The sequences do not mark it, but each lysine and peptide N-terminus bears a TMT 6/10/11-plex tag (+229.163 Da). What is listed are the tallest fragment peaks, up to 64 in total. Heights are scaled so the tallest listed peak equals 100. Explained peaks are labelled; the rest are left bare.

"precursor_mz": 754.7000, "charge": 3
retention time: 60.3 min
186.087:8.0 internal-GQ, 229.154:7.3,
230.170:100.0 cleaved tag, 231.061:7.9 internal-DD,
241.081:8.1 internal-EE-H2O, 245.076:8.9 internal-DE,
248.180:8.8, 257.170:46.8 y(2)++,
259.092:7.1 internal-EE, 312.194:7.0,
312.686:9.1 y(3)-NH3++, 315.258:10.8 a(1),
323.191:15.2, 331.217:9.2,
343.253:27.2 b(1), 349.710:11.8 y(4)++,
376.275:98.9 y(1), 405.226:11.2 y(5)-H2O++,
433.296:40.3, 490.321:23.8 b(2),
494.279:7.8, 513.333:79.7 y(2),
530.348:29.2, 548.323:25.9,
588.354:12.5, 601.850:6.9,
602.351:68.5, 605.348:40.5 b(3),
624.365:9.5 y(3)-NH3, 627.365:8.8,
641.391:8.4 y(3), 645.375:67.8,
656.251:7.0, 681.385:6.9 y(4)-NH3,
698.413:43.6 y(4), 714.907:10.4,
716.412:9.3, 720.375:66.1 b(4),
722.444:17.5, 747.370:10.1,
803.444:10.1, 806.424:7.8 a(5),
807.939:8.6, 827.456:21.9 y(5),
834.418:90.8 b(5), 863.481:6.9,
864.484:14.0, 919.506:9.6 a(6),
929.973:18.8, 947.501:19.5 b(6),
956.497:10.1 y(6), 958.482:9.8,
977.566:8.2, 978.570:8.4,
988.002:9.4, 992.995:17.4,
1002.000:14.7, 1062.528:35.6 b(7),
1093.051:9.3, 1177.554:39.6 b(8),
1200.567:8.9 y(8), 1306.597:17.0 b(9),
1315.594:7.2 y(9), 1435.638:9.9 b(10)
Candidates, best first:
#1 LFDDNLDDEEEGQHK [0.99]
Modifications: only the fixed ones | Formula: C91[13C]8H150N22[15N]2O36 | Calculated monoisotopic mass: 2261.0854 Da | Matched intensity: 64% | Cleavages seen: 14 of 14 | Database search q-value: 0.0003 | From protein: Twenty-four, isoform B (tyf, Q9W4M7) | Protein positions: 1561-1575 | Neutral mass: 2261.078 Da | Order not shown by the fragments: none

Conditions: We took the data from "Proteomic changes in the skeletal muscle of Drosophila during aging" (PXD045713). Source species: Drosophila melanogaster. Experimental condition: run type: fraction series; strain: w1118; material: thorax (skeletal muscle), male; mixed conditions: age 1 week and 8 weeks; fraction: 3. enzyme=trypsin. The mass spectrometer used was Orbitrap Fusion, with HCD as the fragmentation method.